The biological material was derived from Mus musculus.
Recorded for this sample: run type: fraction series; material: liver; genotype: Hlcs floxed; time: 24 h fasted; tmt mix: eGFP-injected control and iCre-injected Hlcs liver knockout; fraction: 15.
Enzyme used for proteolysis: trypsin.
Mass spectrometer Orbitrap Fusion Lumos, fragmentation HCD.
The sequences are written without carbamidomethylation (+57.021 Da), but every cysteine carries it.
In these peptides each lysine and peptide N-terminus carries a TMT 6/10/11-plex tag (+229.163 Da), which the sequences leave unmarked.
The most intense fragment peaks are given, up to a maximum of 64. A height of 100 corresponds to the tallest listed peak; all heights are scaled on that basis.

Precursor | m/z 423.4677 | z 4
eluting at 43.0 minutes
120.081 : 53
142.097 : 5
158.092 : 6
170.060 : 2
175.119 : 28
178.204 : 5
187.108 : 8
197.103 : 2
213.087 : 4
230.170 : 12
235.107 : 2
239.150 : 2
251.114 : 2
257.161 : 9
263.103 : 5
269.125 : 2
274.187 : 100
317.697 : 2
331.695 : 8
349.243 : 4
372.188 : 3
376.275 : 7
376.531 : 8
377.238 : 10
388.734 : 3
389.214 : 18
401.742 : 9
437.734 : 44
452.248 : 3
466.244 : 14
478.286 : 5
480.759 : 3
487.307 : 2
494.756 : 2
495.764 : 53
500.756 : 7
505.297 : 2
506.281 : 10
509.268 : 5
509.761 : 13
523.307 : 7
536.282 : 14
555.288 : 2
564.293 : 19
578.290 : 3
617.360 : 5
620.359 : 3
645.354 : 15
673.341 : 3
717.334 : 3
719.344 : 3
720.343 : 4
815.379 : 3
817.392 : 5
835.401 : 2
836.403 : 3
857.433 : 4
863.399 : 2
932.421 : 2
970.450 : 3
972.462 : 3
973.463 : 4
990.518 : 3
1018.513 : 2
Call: FERPDGSHFDVR
Estimated probability: 0.99
Next best: -
PTMs: only the fixed ones
Molecular formula: C72[13C]4H112N21[15N]O22
Calculated mass: 1689.8426 Da
Share of listed intensity explained: 68%
Cleavages seen: 11 of 11
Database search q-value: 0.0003
Order not fixed by the main ion series: none
Peak identities: Imm-F (120.08); y1-NH3+ (158.09); y1+ (175.12); internal-PD (213.09); tag ion (230.17); internal-FD-CO (235.11); y2-NH3+ (257.16); internal-FD (263.10); y2+ (274.19); b3++ (331.70); a1+ (349.24); y3-NH3+ (372.19); b1+ (377.24); y3+ (389.21); b5++ (437.73); b6++ (466.24); a2+ (478.29); b7-H2O++ (500.76); b2+ (506.28); b7++ (509.76); y4+ (536.28); b8++ (578.29); b3-NH3+ (645.35); y5+ (673.34); y7+ (817.39); b5-NH3+ (857.43); y8+ (932.42); a7+ (990.52); b7+ (1018.51)